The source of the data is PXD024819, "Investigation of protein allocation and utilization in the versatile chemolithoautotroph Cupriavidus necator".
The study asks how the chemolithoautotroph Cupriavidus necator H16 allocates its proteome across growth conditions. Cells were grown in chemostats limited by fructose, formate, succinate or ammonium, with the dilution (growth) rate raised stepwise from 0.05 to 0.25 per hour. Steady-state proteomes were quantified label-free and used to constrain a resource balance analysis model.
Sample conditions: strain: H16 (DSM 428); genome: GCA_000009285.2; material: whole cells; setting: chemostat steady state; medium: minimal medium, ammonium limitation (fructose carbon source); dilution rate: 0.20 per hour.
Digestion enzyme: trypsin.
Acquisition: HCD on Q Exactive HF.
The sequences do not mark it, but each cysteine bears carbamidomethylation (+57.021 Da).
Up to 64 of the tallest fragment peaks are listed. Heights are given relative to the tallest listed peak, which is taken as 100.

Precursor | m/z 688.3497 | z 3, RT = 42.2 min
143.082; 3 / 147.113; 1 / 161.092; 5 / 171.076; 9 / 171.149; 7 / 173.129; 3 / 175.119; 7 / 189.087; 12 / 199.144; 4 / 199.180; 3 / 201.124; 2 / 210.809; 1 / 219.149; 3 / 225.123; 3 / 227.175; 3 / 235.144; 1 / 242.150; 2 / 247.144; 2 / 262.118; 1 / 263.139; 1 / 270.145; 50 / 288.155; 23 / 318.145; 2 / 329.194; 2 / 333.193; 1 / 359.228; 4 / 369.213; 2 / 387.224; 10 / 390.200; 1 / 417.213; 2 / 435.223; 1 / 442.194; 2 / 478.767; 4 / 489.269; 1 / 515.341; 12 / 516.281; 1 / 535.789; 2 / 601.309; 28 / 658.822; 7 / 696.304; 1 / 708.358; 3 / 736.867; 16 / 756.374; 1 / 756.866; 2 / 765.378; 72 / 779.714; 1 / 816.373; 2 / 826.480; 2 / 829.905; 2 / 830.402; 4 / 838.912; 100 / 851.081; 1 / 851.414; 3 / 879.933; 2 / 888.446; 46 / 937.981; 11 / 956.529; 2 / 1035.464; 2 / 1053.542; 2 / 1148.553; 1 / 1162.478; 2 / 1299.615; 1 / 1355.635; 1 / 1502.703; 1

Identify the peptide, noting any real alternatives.
STVVFGGVDMNPQTDALRR
Posterior probability: 99%

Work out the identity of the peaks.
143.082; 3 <?> / 147.113; 1 <?> / 161.092; 5 <a2> / 171.076; 9 <b2-H2O> / 171.149; 7 <int VV-CO> / 173.129; 3 <int TV-CO> / 175.119; 7 <y1> / 189.087; 12 <b2> / 199.144; 4 <int VV> / 199.180; 3 <?> / 201.124; 2 <int TV> / 210.809; 1 <?> / 219.149; 3 <int VF-CO> / 225.123; 3 <?> / 227.175; 3 <?> / 235.144; 1 <?> / 242.150; 2 <?> / 247.144; 2 <int VF> / 262.118; 1 <int FGG> / 263.139; 1 <?> / 270.145; 50 <b3-H2O> / 288.155; 23 <b3> / 318.145; 2 <?> / 329.194; 2 <?> / 333.193; 1 <?> / 359.228; 4 <a4> / 369.213; 2 <b4-H2O> / 387.224; 10 <b4> / 390.200; 1 <?> / 417.213; 2 <?> / 435.223; 1 <?> / 442.194; 2 <int PQTD> / 478.767; 4 <y8^2> / 489.269; 1 <?> / 515.341; 12 <y4> / 516.281; 1 <b5-H2O> / 535.789; 2 <y9^2> / 601.309; 28 <y10^2> / 658.822; 7 <y11^2> / 696.304; 1 <?> / 708.358; 3 <y12^2> / 736.867; 16 <y13^2> / 756.374; 1 <y14-H2O^2> / 756.866; 2 <y14-NH3^2> / 765.378; 72 <y14^2> / 779.714; 1 <?> / 816.373; 2 <?> / 826.480; 2 <?> / 829.905; 2 <y15-H2O^2> / 830.402; 4 <y15-NH3^2> / 838.912; 100 <y15^2> / 851.081; 1 <?> / 851.414; 3 <?> / 879.933; 2 <y16-NH3^2> / 888.446; 46 <y16^2> / 937.981; 11 <y17^2> / 956.529; 2 <y8> / 1035.464; 2 <?> / 1053.542; 2 <y9-NH3> / 1148.553; 1 <?> / 1162.478; 2 <?> / 1299.615; 1 <y11-NH3> / 1355.635; 1 <?> / 1502.703; 1 <?>

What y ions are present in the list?
y1, y4, y8, y9, y10, y11, y12, y13, y14, y15, y16 and y17.